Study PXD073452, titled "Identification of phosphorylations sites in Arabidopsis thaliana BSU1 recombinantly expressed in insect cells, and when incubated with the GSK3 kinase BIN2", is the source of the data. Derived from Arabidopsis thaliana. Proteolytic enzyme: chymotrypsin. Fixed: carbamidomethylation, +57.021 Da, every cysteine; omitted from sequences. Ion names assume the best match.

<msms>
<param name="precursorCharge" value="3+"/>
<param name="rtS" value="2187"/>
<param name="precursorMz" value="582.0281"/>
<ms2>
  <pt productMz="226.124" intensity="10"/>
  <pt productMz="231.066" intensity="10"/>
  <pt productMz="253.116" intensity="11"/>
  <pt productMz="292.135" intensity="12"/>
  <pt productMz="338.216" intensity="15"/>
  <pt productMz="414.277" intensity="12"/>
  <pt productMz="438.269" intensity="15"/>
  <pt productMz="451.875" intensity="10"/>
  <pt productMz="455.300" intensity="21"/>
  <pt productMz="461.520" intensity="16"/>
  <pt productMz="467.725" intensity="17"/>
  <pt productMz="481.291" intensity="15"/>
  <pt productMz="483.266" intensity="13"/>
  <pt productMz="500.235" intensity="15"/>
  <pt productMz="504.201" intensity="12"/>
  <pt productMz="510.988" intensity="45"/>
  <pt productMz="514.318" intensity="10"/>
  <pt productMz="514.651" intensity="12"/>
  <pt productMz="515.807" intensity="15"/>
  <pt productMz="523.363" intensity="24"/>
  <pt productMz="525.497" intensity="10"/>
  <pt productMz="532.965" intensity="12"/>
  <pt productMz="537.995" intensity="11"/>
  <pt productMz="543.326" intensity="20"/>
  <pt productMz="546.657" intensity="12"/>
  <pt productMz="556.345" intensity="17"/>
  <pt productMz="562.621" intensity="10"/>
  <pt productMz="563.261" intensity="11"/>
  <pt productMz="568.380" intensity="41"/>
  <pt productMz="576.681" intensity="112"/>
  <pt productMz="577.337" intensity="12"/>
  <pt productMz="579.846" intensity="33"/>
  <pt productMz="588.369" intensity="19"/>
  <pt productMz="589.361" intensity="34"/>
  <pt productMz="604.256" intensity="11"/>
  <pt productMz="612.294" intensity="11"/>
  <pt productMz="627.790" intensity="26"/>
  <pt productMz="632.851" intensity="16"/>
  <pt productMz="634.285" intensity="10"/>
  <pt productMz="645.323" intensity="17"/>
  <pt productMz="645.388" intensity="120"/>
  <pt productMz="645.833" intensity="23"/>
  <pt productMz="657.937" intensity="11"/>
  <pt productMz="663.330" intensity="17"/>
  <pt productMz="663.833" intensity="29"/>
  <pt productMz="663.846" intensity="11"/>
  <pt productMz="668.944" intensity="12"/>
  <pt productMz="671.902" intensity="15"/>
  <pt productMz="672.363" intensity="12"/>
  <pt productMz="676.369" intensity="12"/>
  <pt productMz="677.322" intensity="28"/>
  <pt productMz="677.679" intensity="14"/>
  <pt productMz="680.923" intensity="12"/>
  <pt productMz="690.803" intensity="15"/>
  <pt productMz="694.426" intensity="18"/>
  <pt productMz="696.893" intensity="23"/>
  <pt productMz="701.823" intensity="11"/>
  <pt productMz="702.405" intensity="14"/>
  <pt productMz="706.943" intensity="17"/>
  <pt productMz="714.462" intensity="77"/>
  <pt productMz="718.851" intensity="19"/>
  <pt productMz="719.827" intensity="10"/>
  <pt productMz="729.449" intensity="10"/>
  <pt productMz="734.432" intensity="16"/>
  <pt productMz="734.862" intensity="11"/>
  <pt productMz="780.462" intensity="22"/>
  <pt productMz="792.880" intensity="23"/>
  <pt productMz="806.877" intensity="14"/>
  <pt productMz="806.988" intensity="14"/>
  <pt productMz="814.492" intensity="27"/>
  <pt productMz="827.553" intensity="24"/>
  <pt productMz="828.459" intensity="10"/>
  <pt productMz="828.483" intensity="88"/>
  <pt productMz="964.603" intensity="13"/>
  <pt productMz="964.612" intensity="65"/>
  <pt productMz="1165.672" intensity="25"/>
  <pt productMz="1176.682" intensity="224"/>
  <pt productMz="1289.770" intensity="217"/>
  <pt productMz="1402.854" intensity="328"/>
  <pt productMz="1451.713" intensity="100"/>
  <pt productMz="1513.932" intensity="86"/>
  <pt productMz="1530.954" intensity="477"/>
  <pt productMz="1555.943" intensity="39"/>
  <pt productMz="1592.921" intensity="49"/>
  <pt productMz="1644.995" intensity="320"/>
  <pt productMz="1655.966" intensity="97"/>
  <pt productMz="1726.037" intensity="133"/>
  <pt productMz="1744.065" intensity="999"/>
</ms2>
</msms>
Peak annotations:
m/z 714.462: y6+
m/z 827.553: y7+
m/z 414.277: y7++
m/z 964.603: y8+
m/z 1176.682: y10+
m/z 1289.770: y11+
m/z 645.388: y11++
m/z 1402.854: y12+
m/z 1530.954: y13+
m/z 510.988: y13+++
m/z 1644.995: y14+
m/z 455.300: b4+
m/z 568.380: b5+
m/z 780.462: b7+
m/z 515.807: b9++
m/z 579.846: b10++
m/z 1555.943: b13+
m/z 806.988: b14++
m/z 1513.932: y13-NH3+
m/z 814.492: y14-NH3++
m/z 438.269: b4-NH3+
m/z 1744.065: prec+
First choice: VNKLIPDHIKRQLGL
Confidence in the match: very high
Modified residues: none; Calculated monoisotopic mass: 1743.0519 Da; Mass error: +6.0 ppm; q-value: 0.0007; Precursor neutral mass: 1743.062 Da